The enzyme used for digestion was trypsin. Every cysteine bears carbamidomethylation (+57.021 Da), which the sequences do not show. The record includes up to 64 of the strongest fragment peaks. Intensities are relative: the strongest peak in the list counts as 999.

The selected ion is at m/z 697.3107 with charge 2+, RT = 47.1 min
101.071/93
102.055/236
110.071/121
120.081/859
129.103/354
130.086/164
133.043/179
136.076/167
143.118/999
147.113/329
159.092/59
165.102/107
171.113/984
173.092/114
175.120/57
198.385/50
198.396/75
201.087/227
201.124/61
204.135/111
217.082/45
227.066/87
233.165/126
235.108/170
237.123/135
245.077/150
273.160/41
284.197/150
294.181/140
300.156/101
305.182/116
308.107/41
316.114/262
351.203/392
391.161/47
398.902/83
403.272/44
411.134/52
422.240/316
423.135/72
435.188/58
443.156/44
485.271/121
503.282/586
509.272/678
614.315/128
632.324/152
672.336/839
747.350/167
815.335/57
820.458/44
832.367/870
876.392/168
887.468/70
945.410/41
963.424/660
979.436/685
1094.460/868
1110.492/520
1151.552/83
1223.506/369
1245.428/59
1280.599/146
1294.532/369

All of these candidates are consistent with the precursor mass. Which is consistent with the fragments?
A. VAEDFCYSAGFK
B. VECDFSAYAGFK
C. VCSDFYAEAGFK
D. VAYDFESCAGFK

The answer is A, VAEDFCYSAGFK. How many b and y ions match? 13 for A, 5 for B, 5 for C and 8 for D.

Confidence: 99%
Peak identities: imm(E) 102.055, imm(F) 120.081, y1-H2O 129.103, y1-NH3 130.086, imm(C(cam)) 133.043, imm(Y) 136.076, a2 143.118, y1 147.113, b2 171.113, int. AE-CO 173.092, int. AE 201.087, int. ED-CO 217.082, int. ED-H2O 227.066, int. ED 245.077, y2 294.181, b3 300.156, int. FC 308.107, int. AED 316.114, y3 351.203, int. CYS 411.134, y4 422.240, int. DFC 423.135, y5 509.272, y6 672.336, y7-NH3 815.335, y7 832.367, y8 979.436, y9 1094.460, y10 1223.506, y11 1294.532
Apparently also in the isolation window: IGIFSEDEPTTGK, 2+, precursor 697.35. Ions: y2 204.135, b3 284.197, y3 305.182, y5 503.282, y6 632.324, y7 747.350, y8 876.392, y9 963.424, y10 1110.492, y12 1280.599